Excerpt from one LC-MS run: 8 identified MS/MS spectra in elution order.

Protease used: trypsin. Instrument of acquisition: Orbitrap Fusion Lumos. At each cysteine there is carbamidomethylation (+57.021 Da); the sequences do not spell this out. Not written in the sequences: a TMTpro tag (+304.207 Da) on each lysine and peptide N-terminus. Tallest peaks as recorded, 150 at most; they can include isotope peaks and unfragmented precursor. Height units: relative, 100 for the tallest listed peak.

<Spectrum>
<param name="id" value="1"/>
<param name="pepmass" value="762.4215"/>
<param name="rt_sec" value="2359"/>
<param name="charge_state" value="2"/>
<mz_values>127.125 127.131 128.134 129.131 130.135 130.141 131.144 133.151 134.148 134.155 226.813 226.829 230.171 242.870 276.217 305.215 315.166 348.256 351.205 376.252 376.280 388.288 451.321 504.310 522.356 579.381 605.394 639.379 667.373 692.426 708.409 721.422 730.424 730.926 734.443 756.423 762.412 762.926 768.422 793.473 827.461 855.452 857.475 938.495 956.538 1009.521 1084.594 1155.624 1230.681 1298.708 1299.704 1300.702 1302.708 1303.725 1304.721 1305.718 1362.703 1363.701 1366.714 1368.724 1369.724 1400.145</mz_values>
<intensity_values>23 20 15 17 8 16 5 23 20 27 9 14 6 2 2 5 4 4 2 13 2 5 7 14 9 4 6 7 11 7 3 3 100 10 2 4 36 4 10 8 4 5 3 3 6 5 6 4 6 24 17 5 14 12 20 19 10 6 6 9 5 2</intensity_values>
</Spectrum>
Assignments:
451.321	y1+ +K
522.356	y2+ +A
756.423	y4+ +SM[+15.9949]
857.475	y5+ +T
376.252	b1+ +A
504.310	b2+ +Q
667.373	b3+ +Y
768.422	b4+ +T
855.452	b5+ +S
605.394	y3-CH4SO+
692.426	y4-CH4SO+
793.473	y5-CH4SO+
956.538	y6-CH4SO+
1084.594	y7-CH4SO+
938.495	b6-CH4SO+
1009.521	b7-CH4SO+
348.256	a1+
639.379	a3+
827.461	a5+
730.424	prec-CH4SO++
305.215	tag ion
127.125	tag reporter
127.131	tag reporter
128.134	tag reporter
129.131	tag reporter
130.135	tag reporter
130.141	tag reporter
131.144	tag reporter
133.151	tag reporter
134.148	tag reporter
134.155	tag reporter
730.926	prec-CH4SO++ 13C
Suggested sequence: AQYTSM[+15.9949]AK
ID confidence: 0.99
Theoretical neutral mass: 1522.8311 Da; Observed mass: 1522.828 Da

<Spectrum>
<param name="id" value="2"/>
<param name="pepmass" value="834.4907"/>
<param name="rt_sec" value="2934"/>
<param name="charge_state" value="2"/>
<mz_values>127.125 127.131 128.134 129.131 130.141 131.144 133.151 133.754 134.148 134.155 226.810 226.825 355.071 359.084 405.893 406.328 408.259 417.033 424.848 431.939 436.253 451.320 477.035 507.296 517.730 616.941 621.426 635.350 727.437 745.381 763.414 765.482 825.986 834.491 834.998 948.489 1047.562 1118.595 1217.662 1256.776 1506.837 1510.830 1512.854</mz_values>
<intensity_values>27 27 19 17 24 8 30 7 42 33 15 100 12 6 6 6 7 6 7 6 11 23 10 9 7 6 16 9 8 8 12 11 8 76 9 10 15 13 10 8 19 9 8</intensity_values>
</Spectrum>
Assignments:
451.320	y1+ +K
621.426	y3+ +AV
436.253	b1+ +M
507.296	b2+ +A
635.350	b3+ +Q
763.414	b4+ +Q
948.489	b6+ +QG
1047.562	b7+ +V
1118.595	b8+ +A
1217.662	b9+ +V
408.259	a1+
825.986	prec-NH3++
834.491	prec++
127.125	tag reporter
127.131	tag reporter
128.134	tag reporter
129.131	tag reporter
130.141	tag reporter
131.144	tag reporter
133.151	tag reporter
134.148	tag reporter
134.155	tag reporter
834.998	prec++ 13C
Suggested sequence: MAQQQGVAVK
ID confidence: 0.99
Theoretical neutral mass: 1666.9686 Da; Observed mass: 1666.967 Da

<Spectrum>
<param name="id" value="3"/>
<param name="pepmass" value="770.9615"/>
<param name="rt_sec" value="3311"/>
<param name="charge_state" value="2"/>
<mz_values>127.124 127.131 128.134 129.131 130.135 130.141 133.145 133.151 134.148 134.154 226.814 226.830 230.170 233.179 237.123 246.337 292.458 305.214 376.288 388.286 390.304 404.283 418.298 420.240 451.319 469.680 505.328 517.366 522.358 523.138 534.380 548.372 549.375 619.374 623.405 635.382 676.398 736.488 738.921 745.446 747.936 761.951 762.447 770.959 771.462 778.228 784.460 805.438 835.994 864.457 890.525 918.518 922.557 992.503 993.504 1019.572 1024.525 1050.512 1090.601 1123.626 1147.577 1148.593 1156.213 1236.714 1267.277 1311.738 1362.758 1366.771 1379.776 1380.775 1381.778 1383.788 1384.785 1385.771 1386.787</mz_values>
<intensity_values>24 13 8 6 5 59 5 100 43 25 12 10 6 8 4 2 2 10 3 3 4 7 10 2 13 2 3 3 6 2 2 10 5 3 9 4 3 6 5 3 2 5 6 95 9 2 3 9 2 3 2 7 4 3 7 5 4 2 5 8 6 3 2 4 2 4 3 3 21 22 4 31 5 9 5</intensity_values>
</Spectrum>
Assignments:
451.319	y1+ +K
522.358	y2+ +A
623.405	y3+ +T
736.488	y4+ +L
922.557	y6+ +GE
1123.626	y8+ +SN
418.298	b1+ +L
505.328	b2+ +S
619.374	b3+ +N
676.398	b4+ +G
805.438	b5+ +E
918.518	b6+ +L
1019.572	b7+ +T
1090.601	b8+ +A
390.304	a1+
890.525	a6+
761.951	prec-H2O++
762.447	prec-NH3++
770.959	prec++
305.214	tag ion
127.124	tag reporter
127.131	tag reporter
128.134	tag reporter
129.131	tag reporter
130.135	tag reporter
130.141	tag reporter
133.145	tag reporter
133.151	tag reporter
134.148	tag reporter
134.154	tag reporter
771.462	prec++ 13C
Suggested sequence: LSNGELTAK
ID confidence: 0.99
Theoretical neutral mass: 1539.9118 Da; Observed mass: 1539.908 Da

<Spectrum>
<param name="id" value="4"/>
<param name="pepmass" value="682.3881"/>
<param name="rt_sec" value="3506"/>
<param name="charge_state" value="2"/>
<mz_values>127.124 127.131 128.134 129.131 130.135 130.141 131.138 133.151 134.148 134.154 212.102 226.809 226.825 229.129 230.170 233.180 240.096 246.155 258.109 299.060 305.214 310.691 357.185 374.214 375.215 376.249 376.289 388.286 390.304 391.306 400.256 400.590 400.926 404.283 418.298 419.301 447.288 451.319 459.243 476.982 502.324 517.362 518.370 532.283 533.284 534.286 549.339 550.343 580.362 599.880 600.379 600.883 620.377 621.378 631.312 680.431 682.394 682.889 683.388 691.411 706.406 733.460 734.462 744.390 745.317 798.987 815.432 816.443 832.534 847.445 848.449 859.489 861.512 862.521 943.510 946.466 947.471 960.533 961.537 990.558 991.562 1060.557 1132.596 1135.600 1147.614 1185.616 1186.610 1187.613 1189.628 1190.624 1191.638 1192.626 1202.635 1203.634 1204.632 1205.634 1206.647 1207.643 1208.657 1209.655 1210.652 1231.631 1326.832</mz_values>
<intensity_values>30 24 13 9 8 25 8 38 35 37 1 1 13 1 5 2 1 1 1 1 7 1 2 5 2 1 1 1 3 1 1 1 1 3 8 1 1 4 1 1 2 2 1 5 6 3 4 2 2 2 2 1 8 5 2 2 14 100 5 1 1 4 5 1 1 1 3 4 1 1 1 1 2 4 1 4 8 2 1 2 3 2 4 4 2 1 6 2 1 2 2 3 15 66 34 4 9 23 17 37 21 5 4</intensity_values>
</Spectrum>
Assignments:
246.155	y2+ +AR
374.214	y3+ +Q
631.312	y5+ +QE
744.390	y6+ +I
815.432	y7+ +A
946.466	y8+ +M
418.298	b1+ +L
549.339	b2+ +M
620.377	b3+ +A
733.460	b4+ +I
861.512	b5+ +Q
990.558	b6+ +E
229.129	y2-NH3+
357.185	y3-NH3+
390.304	a1+
305.214	tag ion
127.124	tag reporter
127.131	tag reporter
128.134	tag reporter
129.131	tag reporter
130.135	tag reporter
130.141	tag reporter
131.138	tag reporter
133.151	tag reporter
134.148	tag reporter
134.154	tag reporter
375.215	y3+ 13C
391.306	a1+ 13C
419.301	b1+ 13C
550.343	b2+ 13C
621.378	b3+ 13C
Suggested sequence: LMAIQEQAR
ID confidence: 0.90
Theoretical neutral mass: 1362.7614 Da; Observed mass: 1362.762 Da

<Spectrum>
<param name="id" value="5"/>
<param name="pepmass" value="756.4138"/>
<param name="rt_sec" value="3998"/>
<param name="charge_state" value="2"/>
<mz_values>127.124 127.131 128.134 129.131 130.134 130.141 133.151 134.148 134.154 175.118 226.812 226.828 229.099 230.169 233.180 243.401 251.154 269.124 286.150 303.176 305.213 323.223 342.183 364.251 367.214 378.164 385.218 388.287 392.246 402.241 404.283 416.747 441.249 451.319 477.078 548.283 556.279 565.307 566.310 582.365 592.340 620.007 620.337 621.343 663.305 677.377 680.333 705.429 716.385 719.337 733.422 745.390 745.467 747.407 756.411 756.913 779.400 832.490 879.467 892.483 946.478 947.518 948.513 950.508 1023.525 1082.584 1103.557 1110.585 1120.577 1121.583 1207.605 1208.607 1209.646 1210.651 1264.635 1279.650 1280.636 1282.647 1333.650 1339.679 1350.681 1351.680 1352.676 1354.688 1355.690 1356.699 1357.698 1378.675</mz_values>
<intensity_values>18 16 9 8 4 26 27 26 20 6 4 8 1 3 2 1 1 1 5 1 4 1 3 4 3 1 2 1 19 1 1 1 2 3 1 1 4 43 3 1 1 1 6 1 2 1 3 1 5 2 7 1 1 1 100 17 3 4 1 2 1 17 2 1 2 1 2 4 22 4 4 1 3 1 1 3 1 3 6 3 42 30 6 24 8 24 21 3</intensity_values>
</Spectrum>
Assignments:
175.118	y1+ +R
303.176	y2+ +Q
402.241	y3+ +V
565.307	y4+ +Y
680.333	y5+ +D
779.400	y6+ +V
892.483	y7+ +L
1023.525	y8+ +M
1120.577	y9+ +P
392.246	b1+ +S
620.337	b3+ +PM
733.422	b4+ +L
832.490	b5+ +V
947.518	b6+ +D
1110.585	b7+ +Y
1209.646	b8+ +V
286.150	y2-NH3+
385.218	y3-NH3+
548.283	y4-NH3+
663.305	y5-NH3+
1103.557	y9-NH3+
364.251	a1+
592.340	a3+
705.429	a4+
1082.584	a7+
747.407	prec-H2O++
756.411	prec++
229.099	int PM
342.183	int PML
378.164	int VDY
441.249	int PMLV
556.279	int PMLVD
719.337	int PMLVDY
305.213	tag ion
127.124	tag reporter
127.131	tag reporter
128.134	tag reporter
129.131	tag reporter
130.134	tag reporter
130.141	tag reporter
133.151	tag reporter
134.148	tag reporter
134.154	tag reporter
566.310	y4+ 13C
621.343	b3+ 13C
756.913	prec++ 13C
1121.583	y9+ 13C
1210.651	b8+ 13C
Suggested sequence: SPMLVDYVQR
ID confidence: 0.99
Theoretical neutral mass: 1510.8138 Da; Observed mass: 1510.813 Da

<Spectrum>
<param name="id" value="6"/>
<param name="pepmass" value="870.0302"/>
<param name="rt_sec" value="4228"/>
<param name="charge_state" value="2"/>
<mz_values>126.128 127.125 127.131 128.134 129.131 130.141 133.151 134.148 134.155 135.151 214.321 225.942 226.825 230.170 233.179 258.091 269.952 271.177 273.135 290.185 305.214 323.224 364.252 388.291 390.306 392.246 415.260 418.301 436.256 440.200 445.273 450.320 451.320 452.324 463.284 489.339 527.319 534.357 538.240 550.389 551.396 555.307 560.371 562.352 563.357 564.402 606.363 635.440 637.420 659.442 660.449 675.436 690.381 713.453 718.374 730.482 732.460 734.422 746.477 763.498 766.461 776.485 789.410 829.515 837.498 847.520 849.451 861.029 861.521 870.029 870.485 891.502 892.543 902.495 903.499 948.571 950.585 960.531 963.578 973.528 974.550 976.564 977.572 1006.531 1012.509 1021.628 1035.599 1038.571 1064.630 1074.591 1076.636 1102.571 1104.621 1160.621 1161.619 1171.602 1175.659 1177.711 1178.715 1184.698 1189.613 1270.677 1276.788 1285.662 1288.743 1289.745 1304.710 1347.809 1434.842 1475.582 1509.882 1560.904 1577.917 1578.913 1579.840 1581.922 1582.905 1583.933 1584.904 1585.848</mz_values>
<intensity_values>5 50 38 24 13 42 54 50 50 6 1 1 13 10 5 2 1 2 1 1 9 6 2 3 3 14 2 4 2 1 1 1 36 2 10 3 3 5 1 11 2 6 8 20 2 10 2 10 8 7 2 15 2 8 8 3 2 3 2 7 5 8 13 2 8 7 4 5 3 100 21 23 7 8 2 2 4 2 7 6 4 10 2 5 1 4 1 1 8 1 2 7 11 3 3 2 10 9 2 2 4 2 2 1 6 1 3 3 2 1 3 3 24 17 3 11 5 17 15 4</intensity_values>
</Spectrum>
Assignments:
451.320	y1+ +K
564.402	y2+ +L
635.440	y3+ +A
763.498	y4+ +Q
892.543	y5+ +E
963.578	y6+ +A
1064.630	y7+ +T
1177.711	y8+ +L
1276.788	y9+ +V
1347.809	y10+ +A
392.246	b1+ +S
463.284	b2+ +A
562.352	b3+ +V
675.436	b4+ +L
776.485	b5+ +T
847.520	b6+ +A
976.564	b7+ +E
1104.621	b8+ +Q
1175.659	b9+ +A
1288.743	b10+ +L
746.477	y4-NH3+
445.273	b2-H2O+
829.515	b6-H2O+
364.252	a1+
534.357	a3+
948.571	a7+
861.029	prec-H2O++
870.029	prec++
305.214	tag ion
126.128	tag reporter
127.125	tag reporter
127.131	tag reporter
128.134	tag reporter
129.131	tag reporter
130.141	tag reporter
133.151	tag reporter
134.148	tag reporter
134.155	tag reporter
135.151	tag reporter
452.324	y1+ 13C
563.357	b3+ 13C
977.572	b7+ 13C
1178.715	y8+ 13C
1289.745	b10+ 13C
Suggested sequence: SAVLTAEQALK
ID confidence: 0.99
Theoretical neutral mass: 1738.0486 Da; Observed mass: 1738.046 Da

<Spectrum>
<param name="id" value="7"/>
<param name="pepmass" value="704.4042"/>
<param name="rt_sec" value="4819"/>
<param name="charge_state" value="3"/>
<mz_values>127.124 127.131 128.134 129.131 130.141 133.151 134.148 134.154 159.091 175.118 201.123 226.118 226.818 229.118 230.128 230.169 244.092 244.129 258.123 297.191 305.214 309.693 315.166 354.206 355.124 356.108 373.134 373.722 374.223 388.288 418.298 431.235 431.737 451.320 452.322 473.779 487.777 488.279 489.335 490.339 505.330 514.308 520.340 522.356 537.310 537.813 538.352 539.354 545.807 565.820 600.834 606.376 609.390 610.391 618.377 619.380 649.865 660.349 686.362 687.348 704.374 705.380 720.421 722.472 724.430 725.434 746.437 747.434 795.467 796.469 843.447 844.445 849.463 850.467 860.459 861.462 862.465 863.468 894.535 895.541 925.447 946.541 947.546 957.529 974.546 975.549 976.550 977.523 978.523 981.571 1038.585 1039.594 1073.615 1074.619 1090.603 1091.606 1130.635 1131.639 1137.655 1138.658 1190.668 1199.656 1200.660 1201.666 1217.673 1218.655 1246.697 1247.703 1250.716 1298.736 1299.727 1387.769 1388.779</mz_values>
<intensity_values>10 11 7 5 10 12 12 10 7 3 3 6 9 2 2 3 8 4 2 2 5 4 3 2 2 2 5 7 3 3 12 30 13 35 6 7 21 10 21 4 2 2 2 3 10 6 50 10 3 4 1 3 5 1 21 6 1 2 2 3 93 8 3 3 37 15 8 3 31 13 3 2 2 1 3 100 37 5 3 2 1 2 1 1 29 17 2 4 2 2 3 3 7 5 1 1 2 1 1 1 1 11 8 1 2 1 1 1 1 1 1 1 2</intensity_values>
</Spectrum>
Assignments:
451.320	y1+ +K
538.352	y2+ +S
724.430	y3+ +W
795.467	y4+ +A
894.535	y5+ +V
981.571	y6+ +S
1038.585	y7+ +G
1137.655	y8+ +V
418.298	b1+ +L
489.335	b2+ +A
618.377	b3+ +E
746.437	b4+ +Q
861.462	b5+ +D
974.546	b6+ +I
1073.615	b7+ +V
1130.635	b8+ +G
1217.673	b9+ +S
1387.769	b11+ +VA
520.340	y2-H2O+
354.206	y3-NH3++
843.447	b5-H2O+
957.529	b6-NH3+
1199.656	b9-H2O+
1298.736	b10-H2O+
201.123	int DI-CO
226.118	int VGS-H2O
229.118	int DI
230.128	int AW-CO
244.092	int QD
244.129	int VGS
258.123	int AW
315.166	int GSVA
355.124	int EQD-H2O
373.134	int EQD
159.091	imm W
305.214	tag ion
127.124	tag reporter
127.131	tag reporter
128.134	tag reporter
129.131	tag reporter
130.141	tag reporter
133.151	tag reporter
134.148	tag reporter
134.154	tag reporter
452.322	y1+ 13C
490.339	b2+ 13C
539.354	y2+ 13C
619.380	b3+ 13C
725.434	y3+ 13C
747.434	b4+ 13C
796.469	y4+ 13C
844.445	b5-H2O+ 13C
862.465	b5+ 13C
863.468	b5+ 13C2
895.541	y5+ 13C
975.549	b6+ 13C
976.550	b6+ 13C2
1039.594	y7+ 13C
1074.619	b7+ 13C
1131.639	b8+ 13C
1138.658	y8+ 13C
1200.660	b9-H2O+ 13C
1201.666	b9-H2O+ 13C2
1388.779	b11+ 13C
Suggested sequence: LAEQDIVGSVAWSK
ID confidence: 0.99
Theoretical neutral mass: 2110.1920 Da; Observed mass: 2110.191 Da

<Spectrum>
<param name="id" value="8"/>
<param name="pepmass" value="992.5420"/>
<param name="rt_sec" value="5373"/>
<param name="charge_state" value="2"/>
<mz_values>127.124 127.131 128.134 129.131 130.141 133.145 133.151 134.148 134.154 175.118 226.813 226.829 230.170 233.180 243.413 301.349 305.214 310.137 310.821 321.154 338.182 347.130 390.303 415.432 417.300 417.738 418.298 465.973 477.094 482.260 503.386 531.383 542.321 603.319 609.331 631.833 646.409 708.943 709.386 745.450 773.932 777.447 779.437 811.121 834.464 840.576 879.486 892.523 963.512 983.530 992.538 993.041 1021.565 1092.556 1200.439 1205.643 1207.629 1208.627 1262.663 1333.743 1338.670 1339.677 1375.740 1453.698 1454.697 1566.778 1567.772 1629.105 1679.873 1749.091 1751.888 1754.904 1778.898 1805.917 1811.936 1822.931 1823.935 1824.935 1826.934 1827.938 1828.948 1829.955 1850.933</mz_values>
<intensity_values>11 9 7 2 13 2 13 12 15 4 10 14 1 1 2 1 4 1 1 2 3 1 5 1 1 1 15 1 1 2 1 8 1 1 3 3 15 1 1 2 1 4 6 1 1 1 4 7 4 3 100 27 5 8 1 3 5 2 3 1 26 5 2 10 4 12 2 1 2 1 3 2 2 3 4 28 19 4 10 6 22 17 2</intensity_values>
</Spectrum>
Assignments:
175.118	y1+ +R
338.182	y2+ +Y
609.331	y5+ +ATV
779.437	y7+ +GL
892.523	y8+ +I
1021.565	y9+ +E
1207.629	y11+ +GE
1338.670	y12+ +M
1453.698	y13+ +D
1566.778	y14+ +I
418.298	b1+ +L
531.383	b2+ +I
646.409	b3+ +D
777.447	b4+ +M
834.464	b5+ +G
963.512	b6+ +E
1092.556	b7+ +E
1205.643	b8+ +I
1262.663	b9+ +G
1375.740	b10+ +L
321.154	y2-NH3+
390.303	a1+
503.386	a2+
983.530	prec-H2O++
992.538	prec++
305.214	tag ion
127.124	tag reporter
127.131	tag reporter
128.134	tag reporter
129.131	tag reporter
130.141	tag reporter
133.145	tag reporter
133.151	tag reporter
134.148	tag reporter
134.154	tag reporter
993.041	prec++ 13C
1208.627	y11+ 13C
1339.677	y12+ 13C
1454.697	y13+ 13C
1567.772	y14+ 13C
Suggested sequence: LIDMGEEIGLATVYR
ID confidence: 0.99
Theoretical neutral mass: 1983.0672 Da; Observed mass: 1983.069 Da